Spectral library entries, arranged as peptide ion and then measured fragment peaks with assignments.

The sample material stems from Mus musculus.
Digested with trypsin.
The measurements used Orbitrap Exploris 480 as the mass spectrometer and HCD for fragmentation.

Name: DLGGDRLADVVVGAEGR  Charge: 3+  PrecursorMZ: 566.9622
159.092 38
175.119 22 y1
201.124 39 a2
219.117 57
298.142 19
316.832 19
375.493 17
432.222 21 y4
439.231 39
489.242 100 y5
500.380 20
588.312 69 y6
632.327 22
685.333 20
700.463 19
734.383 19 b15²⁺
735.892 51 y15²⁺
815.509 29
847.350 23
886.538 40
913.441 96 b9
914.425 37
945.845 21
1012.508 48 b10
1111.575 23 b11
Probability correct: 99%

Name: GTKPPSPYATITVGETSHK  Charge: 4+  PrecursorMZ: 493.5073
173.128 3
175.087 8
175.119 7
185.164 2
187.144 3
201.125 2
208.095 2
212.142 2
213.160 4
215.140 2
225.124 6
227.145 2
233.129 3
235.108 7
235.142 3
242.150 16
251.154 2
264.134 2
272.133 3
272.172 100
272.210 3
274.156 3
281.150 3
282.146 3
284.173 2 y2
314.113 5
327.181 2
332.161 2
362.199 2
367.176 2
379.195 2 y7²⁺
384.224 4 b4
410.239 3
433.209 3
444.222 11
456.186 7
472.251 2 y4
474.199 3
480.340 2
495.239 2
543.288 9
549.272 3
550.294 5 b6-H2O
560.305 5
568.310 4 b6
584.247 5
585.268 4
601.298 2 y5
602.262 2
622.329 2
658.313 16 y6
696.318 2
713.327 2
714.353 2
723.369 16
727.362 2
728.344 2
745.362 35
757.387 7 y7
856.394 3
858.430 12 y8
873.423 3
1072.575 2 y10
1143.606 2 y11
Probability correct: 90%

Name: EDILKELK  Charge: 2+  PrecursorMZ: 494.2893
110.071 21
120.081 26
129.102 100 y1-H2O
130.086 26 y1-NH3
131.081 53
136.076 38
147.113 50 y1
170.061 20
175.119 53
181.061 17
199.071 20
201.125 19
217.082 60 a2
242.263 15
245.076 91 b2
260.197 25 y2
294.182 27
371.228 29 y3-H2O
503.326 21
517.334 40 y4
541.299 36
630.414 71 y5
728.372 22 b6
743.504 64 y6
781.425 32
852.460 43
887.430 17
966.543 33
Probability correct: 99%